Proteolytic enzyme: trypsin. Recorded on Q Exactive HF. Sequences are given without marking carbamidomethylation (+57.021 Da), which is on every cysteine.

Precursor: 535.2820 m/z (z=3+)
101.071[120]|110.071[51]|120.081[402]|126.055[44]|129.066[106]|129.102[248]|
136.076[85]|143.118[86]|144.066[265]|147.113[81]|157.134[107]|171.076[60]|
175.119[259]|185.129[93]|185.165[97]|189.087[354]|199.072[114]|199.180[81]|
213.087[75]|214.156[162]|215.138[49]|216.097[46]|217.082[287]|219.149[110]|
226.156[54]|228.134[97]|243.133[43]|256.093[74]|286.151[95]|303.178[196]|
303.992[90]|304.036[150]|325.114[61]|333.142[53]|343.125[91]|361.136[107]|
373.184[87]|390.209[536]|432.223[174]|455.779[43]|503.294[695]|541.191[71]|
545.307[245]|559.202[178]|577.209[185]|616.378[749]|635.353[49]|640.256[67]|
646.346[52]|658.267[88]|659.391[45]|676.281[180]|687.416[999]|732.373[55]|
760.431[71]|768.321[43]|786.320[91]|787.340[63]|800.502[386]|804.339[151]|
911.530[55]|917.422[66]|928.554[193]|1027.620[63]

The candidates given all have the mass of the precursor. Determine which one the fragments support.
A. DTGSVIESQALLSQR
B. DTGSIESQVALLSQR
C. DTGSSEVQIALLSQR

Option C, DTGSSEVQIALLSQR. b and y ions with a match: 9 for A, 9 for B and 15 for C.

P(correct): 99%
Identified fragments:
- y6, 687.42
- y5, 616.38
- y4, 503.29
- y3, 390.21
- y7, 800.50
- a2, 189.09
- b2, 217.08
- y1, 175.12
- y2, 303.18
- y8, 928.55
- b6, 577.21
- b7, 676.28
- b6-H2O, 559.20
- b8, 804.34
- immonium Q, 101.07
- b2-H2O, 199.07
- b4, 361.14
- int(IA-CO), 157.13
- int(VQ), 228.13
- y2-NH3, 286.15
- int(IA), 185.13
- b4-H2O, 343.13
- b8-H2O, 786.32
- b7-H2O, 658.27
- y3-NH3, 373.18
- b3-H2O, 256.09
- b9, 917.42
- y9, 1027.62
- y8-NH3, 911.53
- a4, 333.14
- int(SQ), 216.10
- y8-H2O++, 455.78